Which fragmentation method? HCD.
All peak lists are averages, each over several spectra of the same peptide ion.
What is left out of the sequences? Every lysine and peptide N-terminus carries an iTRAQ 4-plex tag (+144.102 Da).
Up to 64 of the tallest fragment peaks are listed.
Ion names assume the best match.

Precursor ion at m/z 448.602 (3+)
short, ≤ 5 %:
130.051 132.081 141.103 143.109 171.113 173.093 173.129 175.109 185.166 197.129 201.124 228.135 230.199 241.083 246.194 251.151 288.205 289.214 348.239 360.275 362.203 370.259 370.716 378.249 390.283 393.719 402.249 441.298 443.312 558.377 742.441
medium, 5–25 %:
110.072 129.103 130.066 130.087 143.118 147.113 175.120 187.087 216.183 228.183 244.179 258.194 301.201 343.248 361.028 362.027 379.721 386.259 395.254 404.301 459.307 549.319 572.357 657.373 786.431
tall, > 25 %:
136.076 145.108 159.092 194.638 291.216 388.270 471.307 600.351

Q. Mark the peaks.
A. internal-VA-CO 143.118; tag ion 145.108; imm W 159.092; internal-VA 171.113; y2 2+ 194.638; a1 216.183; internal-VQ 228.135; b1 244.179; y1 291.216; b2 343.248; y2-H2O 370.259; y2 388.270; y3-H2O 441.298; a3 443.312; y3 459.307; b3 471.307; y4 558.377; a4 572.357; b4 600.351; b5 786.431

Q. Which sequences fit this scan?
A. VVQEWVAPK (prob. 0.99)

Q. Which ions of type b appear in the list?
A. b1, b2, b3, b4 and b5.

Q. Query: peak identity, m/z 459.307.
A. The ion observed at m/z 459.307 is y3. It represents the last 3 residues (APK), charge 1+.

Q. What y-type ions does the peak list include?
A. y1, y2, y3 and y4.